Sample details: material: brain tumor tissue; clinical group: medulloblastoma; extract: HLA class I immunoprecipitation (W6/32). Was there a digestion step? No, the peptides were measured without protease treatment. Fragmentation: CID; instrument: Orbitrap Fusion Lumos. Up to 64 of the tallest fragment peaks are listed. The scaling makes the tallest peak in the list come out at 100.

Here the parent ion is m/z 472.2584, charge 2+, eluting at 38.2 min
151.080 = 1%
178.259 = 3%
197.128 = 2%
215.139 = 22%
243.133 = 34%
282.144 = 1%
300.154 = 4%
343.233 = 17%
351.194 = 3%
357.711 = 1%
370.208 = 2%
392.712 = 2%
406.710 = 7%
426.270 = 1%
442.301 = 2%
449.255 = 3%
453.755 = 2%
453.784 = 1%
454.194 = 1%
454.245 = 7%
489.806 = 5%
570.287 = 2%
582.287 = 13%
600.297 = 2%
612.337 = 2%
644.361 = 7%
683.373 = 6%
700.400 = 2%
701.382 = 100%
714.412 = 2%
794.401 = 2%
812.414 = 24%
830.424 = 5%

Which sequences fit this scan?
IEGPSKAEI
Assignment confidence: secure

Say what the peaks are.
644.361 is y6, 701.382 is y7, 351.194 is y7²⁺, 830.424 is y8, 243.133 is b2, 300.154 is b3, 612.337 is b6, 683.373 is b7, 812.414 is b8, 406.710 is b8²⁺, 282.144 is b3-H2O, 794.401 is b8-H2O, 215.139 is a2, 370.208 is GPSK internal